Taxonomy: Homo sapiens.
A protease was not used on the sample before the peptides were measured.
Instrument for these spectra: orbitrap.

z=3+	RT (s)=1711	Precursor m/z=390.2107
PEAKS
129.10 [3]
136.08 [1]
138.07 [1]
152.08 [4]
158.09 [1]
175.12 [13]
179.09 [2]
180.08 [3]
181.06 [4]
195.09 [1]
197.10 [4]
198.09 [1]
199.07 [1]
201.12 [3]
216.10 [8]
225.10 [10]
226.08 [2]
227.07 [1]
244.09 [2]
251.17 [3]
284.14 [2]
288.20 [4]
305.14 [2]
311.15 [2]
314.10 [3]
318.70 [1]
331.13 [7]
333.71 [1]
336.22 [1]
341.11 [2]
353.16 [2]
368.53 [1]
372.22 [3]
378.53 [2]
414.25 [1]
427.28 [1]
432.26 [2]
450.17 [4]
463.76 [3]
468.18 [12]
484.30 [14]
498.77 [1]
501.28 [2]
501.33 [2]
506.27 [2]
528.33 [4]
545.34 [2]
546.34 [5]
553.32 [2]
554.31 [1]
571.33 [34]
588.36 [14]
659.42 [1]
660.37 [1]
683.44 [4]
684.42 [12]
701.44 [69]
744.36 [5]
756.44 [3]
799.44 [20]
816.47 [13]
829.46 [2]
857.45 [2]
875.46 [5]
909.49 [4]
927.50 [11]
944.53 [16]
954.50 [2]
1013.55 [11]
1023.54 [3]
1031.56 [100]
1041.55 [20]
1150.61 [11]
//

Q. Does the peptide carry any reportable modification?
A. The answer is no.

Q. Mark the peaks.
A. 1031.56 (y_9); 701.44 (y_6); 571.33 (y_5-NH3); 799.44 (y_7-NH3); 944.53 (y_8); 484.30 (y_4-NH3); 588.36 (y_5); 816.47 (y_7); 175.12 (y_1); 468.18 (b_4); 684.42 (y_6-NH3); 1013.55 (y_9-H2O); 927.50 (y_8-NH3); 225.10 (b_2); 216.10 (int(SQ)); 331.13 (int(SQD)); 197.10 (a_2); 450.17 (b_4-H2O); 288.20 (y_2); 683.44 (y_6-H2O); 463.76 (y_8-H2O++); 201.12 (int(LS)); 251.17 (y_4++); 244.09 (int(QD)); 226.08 (b_4-NH3++); 353.16 (b_3); 501.33 (y_4); 427.28 (y_3-NH3); 414.25 (int(LSGR)); 198.09 (int(SQ-H2O)); 158.09 (y_1-NH3)

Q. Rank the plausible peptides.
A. HSQDLSGRLR
Confidence in the match: near certain

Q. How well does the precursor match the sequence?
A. Since the calculated m/z is 390.2109, the error works out to -0.5 ppm.

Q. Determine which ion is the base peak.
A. m/z 1031.56 is labelled y_9, which refers to the last 9 residues (SQDLSGRLR), charge 1+.

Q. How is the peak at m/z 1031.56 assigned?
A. Peak at m/z 1031.56, assigned y_9: the last 9 residues (SQDLSGRLR), charge 1+.

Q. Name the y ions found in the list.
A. y1, y2, y4, y5, y6, y7, y8 and y9.